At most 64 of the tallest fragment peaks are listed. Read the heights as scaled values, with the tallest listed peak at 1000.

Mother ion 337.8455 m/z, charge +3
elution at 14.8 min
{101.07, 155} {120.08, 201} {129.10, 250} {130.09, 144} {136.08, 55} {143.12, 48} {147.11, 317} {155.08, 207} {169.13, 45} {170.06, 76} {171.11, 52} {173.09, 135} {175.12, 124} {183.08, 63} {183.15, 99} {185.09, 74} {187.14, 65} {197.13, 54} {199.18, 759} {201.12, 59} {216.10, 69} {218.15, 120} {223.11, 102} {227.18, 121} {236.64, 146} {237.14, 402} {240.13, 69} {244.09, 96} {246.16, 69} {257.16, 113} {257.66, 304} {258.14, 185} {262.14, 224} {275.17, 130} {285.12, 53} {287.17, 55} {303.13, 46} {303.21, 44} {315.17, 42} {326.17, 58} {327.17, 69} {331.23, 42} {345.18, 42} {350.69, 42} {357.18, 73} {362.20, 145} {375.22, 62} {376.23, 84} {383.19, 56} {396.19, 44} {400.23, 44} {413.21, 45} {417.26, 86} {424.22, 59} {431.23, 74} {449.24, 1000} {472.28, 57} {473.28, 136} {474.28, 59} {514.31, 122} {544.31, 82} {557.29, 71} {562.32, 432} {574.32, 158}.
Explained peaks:
257.66,y4(2+)
175.12,y1
514.31,y4
417.26,y3
185.09,a2
383.19,b4
303.21,y2
400.23,y7(2+)
350.69,y6(2+)
315.17,y5(2+)
Assignment: DPVADPNKR
ID confidence: very likely
Elemental formula: C42H70N14O15
Calculated mass: 1010.5145 Da
Precursor mass error: +0.2 ppm
Share of listed intensity explained: 11%
Bonds covered: 7 of 8
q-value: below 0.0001
Measured neutral mass: 1010.515 Da

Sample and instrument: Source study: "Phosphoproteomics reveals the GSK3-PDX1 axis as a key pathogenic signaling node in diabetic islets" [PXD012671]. The study's record names Homo sapiens and Mus musculus. Recorded for this sample: material: pancreatic islets. Enzyme: trypsin. Which instrument and fragmentation? Q Exactive and HCD.